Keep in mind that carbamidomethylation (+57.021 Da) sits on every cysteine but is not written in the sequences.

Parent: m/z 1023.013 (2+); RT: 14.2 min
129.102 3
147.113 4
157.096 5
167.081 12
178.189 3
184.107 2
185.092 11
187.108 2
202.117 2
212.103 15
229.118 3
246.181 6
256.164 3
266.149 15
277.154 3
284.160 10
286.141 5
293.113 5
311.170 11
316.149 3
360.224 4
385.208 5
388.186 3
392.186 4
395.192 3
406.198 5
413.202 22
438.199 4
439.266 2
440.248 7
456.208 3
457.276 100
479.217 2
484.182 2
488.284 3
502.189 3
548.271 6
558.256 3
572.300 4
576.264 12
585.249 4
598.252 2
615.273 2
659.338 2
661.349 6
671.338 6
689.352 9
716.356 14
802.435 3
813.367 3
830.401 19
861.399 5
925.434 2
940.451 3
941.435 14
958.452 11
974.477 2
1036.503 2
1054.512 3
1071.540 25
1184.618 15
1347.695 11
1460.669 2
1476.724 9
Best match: GDIPSVEYLLQNGSDPNVK
Confidence: secure, 99%
Modifications: none; Calculated mass: 2044.0113 Da; Explained intensity: 85%; Bonds covered: 14 of 18; Order taken from the database: G1-I3, P4-V6
Matched peaks: {"129.102": "y1-H2O+", "147.113": "y1+", "157.096": "internal PS-CO", "167.081": "internal PS-H2O", "184.107": "internal PN-CO", "185.092": "internal PS", "187.108": "internal SV", "212.103": "internal PN", "229.118": "internal DI", "246.181": "y2+", "266.149": "internal PSV-H2O", "277.154": "internal YL", "284.160": "internal PSV", "286.141": "b3+", "293.113": "internal EY", "311.170": "internal PNV", "316.149": "internal SVE", "360.224": "y3+", "388.186": "internal EYL-H2O", "406.198": "internal EYL", "413.202": "internal DIPS", "439.266": "y4-H2O+", "440.248": "y4-NH3+", "457.276": "y4+", "572.300": "y5+", "576.264": "internal PSVEY", "659.338": "y6+", "689.352": "internal PSVEYL", "716.356": "y7+", "813.367": "y8-NH3+", "830.401": "y8+", "861.399": "b8+", "940.451": "y9-H2O+", "941.435": "y9-NH3+", "958.452": "y9+", "974.477": "b9+", "1054.512": "y10-NH3+", "1071.540": "y10+", "1184.618": "y11+", "1347.695": "y12+", "1476.724": "y13+"}

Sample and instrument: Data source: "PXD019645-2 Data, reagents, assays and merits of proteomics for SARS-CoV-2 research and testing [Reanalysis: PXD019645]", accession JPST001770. Proteolysis was carried out with trypsin. The experiment used Orbitrap Fusion Lumos as its mass spectrometer.